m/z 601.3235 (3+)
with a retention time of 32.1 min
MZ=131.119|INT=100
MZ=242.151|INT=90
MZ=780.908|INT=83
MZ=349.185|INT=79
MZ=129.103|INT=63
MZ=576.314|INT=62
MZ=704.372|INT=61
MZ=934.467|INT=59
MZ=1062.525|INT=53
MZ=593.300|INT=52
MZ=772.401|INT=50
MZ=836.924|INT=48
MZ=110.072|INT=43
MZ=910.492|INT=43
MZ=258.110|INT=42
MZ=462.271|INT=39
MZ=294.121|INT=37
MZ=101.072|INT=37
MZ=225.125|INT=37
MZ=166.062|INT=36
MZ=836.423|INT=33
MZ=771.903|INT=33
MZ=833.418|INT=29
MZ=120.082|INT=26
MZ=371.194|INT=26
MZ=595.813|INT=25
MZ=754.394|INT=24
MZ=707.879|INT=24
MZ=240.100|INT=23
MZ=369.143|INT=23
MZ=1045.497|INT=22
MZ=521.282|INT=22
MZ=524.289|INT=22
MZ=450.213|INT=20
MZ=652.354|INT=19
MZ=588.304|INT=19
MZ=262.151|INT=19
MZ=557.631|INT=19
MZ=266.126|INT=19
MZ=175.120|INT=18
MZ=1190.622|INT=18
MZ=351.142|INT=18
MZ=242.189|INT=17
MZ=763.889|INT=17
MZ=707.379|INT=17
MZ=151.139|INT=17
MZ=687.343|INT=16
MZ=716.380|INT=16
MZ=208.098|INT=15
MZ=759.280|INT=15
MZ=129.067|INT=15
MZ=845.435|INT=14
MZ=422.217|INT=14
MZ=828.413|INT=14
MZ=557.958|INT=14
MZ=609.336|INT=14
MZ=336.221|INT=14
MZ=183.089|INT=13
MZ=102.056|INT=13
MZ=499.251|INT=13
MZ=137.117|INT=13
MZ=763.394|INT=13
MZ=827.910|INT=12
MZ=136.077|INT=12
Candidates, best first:
  LQEQLKQTEQNISSR [99%]
Modified residues: none
Formula: C74H128N24O28
Theoretical neutral mass: 1800.9330 Da
Mass error: +8.7 ppm
Organism: Homo sapiens
Neutral mass: 1800.949 Da
Ion assignments: 175.12 [y1+], 262.15 [y2+], 349.19 [y3+], 462.27 [y4+], 576.31 [y5+], 704.37 [y6+], 833.42 [y7+], 934.47 [y8+], 1062.53 [y9+], 1190.62 [y10+], 595.81 [y10++], 652.35 [y11++], 716.38 [y12++], 780.91 [y13++], 242.15 [b2+], 371.19 [b3+], 499.25 [b4+], 687.34 [y6-NH3+], 1045.50 [y9-NH3+], 707.38 [y12-H2O++], 707.88 [y12-NH3++], 771.90 [y13-H2O++], 772.40 [y13-NH3++], 836.42 [y14-NH3++], 225.13 [b2-NH3+], 240.10 [internal-QE-H2O], 242.19 [internal-LK], 258.11 [internal-QE], 101.07 [imm. Q], 102.06 [imm. E], 836.92 [y14-NH3++ 13C]

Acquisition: Sample: Homo sapiens. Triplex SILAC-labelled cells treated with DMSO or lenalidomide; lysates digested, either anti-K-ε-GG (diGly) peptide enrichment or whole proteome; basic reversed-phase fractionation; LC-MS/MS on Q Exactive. Sample conditions: extract: whole proteome; method: triplex SILAC (light/medium/heavy), basic reversed-phase fractionation, Q Exactive; silac mix: light DMSO, medium lenalidomide 1 uM, heavy lenalidomide 10 uM; fraction: 23. enzyme=trypsin. Acquired with HCD fragmentation.